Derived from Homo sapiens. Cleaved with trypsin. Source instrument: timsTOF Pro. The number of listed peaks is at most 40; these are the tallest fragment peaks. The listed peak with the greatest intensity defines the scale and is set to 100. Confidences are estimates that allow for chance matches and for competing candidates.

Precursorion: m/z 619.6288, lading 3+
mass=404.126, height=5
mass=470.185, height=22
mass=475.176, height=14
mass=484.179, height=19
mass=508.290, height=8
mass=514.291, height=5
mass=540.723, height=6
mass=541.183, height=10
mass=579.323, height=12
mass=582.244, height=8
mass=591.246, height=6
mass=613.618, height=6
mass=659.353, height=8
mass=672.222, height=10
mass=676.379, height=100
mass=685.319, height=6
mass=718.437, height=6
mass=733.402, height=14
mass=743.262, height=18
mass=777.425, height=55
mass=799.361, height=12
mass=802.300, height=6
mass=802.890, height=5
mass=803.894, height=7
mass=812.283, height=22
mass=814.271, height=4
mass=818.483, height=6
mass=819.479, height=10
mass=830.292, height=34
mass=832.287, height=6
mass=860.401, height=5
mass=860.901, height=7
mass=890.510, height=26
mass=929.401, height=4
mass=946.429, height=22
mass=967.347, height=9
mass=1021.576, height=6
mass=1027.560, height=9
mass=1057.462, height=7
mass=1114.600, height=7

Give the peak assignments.
404.13: int(N[Deamidated]NC[Propionamide]), 475.18: b8-H2O++, 484.18: b8++, 508.29: y4, 514.29: y9++, 540.72: b9++, 541.18: b4, 579.32: y5, 582.24: b10-H2O++, 591.25: b10++, 613.62: prec-H2O+++, 659.35: y6-NH3, 672.22: b5, 676.38: y6, 743.26: b6, 777.43: y7, 802.30: a7, 802.89: y14++, 812.28: b7-H2O, 830.29: b7, 860.40: y15++, 860.90: y15++ isotope, 890.51: y8, 967.35: b8, 1027.56: y9, 1114.60: y10

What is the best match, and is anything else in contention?
HN[Deamidated]NC[Propionamide]MASHLTPAVYAR
Est. probability: 90%
Lower-ranked matches: HNN[Deamidated]C[Propionamide]MASHLTPAVYAR (prob. 5%)

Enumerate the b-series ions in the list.
b4, b5, b6, b7, b8, b9 and b10.

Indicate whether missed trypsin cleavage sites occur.
Missed cleavages: none.

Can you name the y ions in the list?
y4, y5, y6, y7, y8, y9, y10, y14 and y15.

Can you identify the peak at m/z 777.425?
The ion at m/z 777.425 is y7, corresponding to the last 7 residues (TPAVYAR), charge 1+.